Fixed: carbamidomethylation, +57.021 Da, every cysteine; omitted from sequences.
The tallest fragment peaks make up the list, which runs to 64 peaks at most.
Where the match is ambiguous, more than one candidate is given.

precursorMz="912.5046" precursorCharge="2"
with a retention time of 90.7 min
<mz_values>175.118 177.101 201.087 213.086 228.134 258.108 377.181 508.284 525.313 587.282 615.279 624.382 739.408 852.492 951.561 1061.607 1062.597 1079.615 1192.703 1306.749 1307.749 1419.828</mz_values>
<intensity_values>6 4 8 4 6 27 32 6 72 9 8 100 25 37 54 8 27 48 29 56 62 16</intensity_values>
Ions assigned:
175.118,y1
201.087,b2
228.134,int IN
258.108,b3
508.284,y5-NH3
525.313,y5
615.279,b6-NH3
624.382,y6
739.408,y7
852.492,y8
951.561,y9
1061.607,y10-H2O
1062.597,y10-NH3
1079.615,y10
1192.703,y11
1306.749,y12
1307.749,y12 iso1
1419.828,y13
Putative peptide: AEGFINLQVIDVPGPVR
Probability correct: 99%
Other possibilities: none
Modified residues: none | Chemical formula: C83H134N22O24 | Calculated monoisotopic mass: 1822.9941 Da | Cleavages seen: 12 of 16 | From protein: Titin (Ttn, A2ASS6) | Location: 14867-14883 | Taxon: Mus musculus

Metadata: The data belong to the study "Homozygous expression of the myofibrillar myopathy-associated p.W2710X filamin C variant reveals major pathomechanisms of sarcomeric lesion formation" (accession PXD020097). Source organism: Mus musculus. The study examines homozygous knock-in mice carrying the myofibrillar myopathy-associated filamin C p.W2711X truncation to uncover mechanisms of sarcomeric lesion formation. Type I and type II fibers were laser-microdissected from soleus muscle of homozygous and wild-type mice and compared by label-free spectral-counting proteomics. Experimental condition: material: soleus muscle fiber sarcoplasm, laser-microdissected; extract: tryptic digest. Digestion was done with trypsin. Which instrument? Q Exactive.